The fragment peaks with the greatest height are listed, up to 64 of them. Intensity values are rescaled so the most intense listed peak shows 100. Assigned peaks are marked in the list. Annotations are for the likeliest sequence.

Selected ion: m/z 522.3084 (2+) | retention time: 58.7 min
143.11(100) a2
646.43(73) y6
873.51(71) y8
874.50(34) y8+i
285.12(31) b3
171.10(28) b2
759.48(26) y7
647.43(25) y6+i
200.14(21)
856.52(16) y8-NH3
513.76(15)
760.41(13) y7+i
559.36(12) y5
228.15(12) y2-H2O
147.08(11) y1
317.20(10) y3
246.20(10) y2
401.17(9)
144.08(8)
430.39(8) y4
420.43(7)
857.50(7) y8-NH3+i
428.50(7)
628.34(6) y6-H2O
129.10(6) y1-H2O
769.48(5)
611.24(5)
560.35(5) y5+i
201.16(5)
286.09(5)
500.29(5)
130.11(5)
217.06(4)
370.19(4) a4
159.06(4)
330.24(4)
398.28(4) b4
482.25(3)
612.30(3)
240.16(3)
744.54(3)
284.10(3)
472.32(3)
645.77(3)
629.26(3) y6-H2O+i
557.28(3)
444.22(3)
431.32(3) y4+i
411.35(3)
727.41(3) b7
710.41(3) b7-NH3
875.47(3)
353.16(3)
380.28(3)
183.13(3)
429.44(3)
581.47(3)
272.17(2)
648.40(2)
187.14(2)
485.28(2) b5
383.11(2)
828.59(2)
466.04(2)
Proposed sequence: GINLSELAVK, almost certain
PTMs: none | Theoretical neutral mass: 1042.6023 Da | Mass error: -0.0 ppm | Backbone bonds with an ion: 8 of 9 | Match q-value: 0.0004 | Neutral mass: 1042.602 Da | Order taken from the database: G1-I2

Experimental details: The digestion used trypsin. Run on Orbitrap Fusion, fragmented with HCD. MS2 resolution: low (0.5 m/z tolerance).